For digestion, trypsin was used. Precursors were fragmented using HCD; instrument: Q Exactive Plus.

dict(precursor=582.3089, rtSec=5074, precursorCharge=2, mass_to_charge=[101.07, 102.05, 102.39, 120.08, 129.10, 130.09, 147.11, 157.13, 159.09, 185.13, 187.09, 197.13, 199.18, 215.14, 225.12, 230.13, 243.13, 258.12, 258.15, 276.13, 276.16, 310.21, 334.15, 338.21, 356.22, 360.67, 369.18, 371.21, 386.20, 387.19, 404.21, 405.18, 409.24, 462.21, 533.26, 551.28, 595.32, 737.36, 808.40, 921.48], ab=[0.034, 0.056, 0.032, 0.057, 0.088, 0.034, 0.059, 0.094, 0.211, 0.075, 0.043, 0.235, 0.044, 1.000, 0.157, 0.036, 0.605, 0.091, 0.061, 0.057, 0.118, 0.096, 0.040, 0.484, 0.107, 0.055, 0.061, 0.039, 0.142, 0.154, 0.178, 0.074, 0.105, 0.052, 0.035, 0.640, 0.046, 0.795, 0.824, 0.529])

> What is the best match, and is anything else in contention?
ELLAWFQEK
Match probability: 0.99

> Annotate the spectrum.
215.14  a(2)+
808.40  y(6)+
737.36  y(5)+
551.28  y(4)+
243.13  b(2)+
921.48  y(7)+
338.21  b(3)-H2O+
159.09  imm. W
404.21  y(3)+
225.12  b(2)-H2O+
387.19  y(3)-NH3+
386.20  y(3)-H2O+
276.16  y(2)+
356.22  b(3)+
409.24  b(4)-H2O+
157.13  LA-CO internal
258.12  AW internal
129.10  y(1)-H2O+
185.13  LA internal
405.18  FQE internal
258.15  y(2)-H2O+
369.18  y(5)++
147.11  y(1)+
120.08  imm. F
276.13  FQ internal
102.05  a(1)+
360.67  y(5)-NH3++
462.21  WFQ internal
595.32  b(5)-H2O+
334.15  WF internal
371.21  LAW internal
230.13  AW-CO internal
130.09  y(1)-NH3+
101.07  imm. Q

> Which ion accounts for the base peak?
The ion observed at m/z 215.14 is a(2)+. It represents the first 2 residues (EL), charge 1+, minus CO.

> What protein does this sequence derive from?
E1 ubiquitin-activating enzyme (AXG93_421s1070, A0A176VKI0), residues 974 to 982.

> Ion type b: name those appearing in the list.
b2 and b3.

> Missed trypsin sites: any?
None were missed.